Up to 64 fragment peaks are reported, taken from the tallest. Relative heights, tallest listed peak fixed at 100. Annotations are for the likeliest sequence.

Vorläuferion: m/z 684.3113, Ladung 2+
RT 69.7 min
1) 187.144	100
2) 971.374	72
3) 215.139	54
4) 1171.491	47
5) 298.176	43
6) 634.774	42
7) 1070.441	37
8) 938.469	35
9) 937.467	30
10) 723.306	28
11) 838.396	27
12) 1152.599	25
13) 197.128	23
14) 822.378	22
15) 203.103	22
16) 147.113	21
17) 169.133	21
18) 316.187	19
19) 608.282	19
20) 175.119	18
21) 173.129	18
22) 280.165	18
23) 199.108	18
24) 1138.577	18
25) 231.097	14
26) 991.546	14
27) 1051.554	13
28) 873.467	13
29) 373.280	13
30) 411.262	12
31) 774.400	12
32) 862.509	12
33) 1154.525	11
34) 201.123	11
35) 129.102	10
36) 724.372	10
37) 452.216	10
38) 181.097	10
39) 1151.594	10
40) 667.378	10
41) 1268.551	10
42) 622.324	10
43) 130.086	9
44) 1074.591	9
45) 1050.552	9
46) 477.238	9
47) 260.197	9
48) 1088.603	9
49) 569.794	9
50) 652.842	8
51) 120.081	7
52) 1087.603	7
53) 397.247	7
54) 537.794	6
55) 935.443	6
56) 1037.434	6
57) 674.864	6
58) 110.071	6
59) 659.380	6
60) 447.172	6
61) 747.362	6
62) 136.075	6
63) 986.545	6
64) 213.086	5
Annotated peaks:
* 971.374 = y8
* 1171.491 = y10
* 298.176 = b3
* 634.774 = y11²⁺
* 1070.441 = y9
* 723.306 = y6
* 197.128 = b2
* 822.378 = y7
* 169.133 = a2
* 608.282 = y5
* 175.119 = y1
* 280.165 = b3-H2O
* 1268.551 = y11
* 477.238 = y4
* 397.247 = b4
* 447.172 = internal PTVC[Methylthio]
Rank 1: VPTVC[Methylthio]VDMSTNR
Conf.: confident, 99%
Mass error: +2.7 ppm; Intensity explained: 37%; Backbone bonds with an ion: 9 of 11; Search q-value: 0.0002; Source protein: Serine/threonine-protein kinase A-Raf (Araf, P14056); Measured neutral mass: 1366.608 Da; Residues the ladder does not order: S9-N11
Likely interfering peptide: TLTIVDTGIGM[Oxidation]TK, charge 2, m/z 683.37; its peaks: y1 147.113, b2 215.139, b3 316.187, y4 452.216, y6 622.324, y8 838.396, y9 937.467, y10 1050.552, y11 1151.594

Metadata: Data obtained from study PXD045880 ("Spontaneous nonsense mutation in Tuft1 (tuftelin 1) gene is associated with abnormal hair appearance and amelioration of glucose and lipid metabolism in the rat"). The sample material stems from Rattus norvegicus. Sample details: strain: BXH6 recombinant inbred; material: liver; genotype: Tuft1 nonsense mutant. Proteins were proteolysed with trypsin. The instrument was Orbitrap Exploris 480, and the fragmentation method was HCD.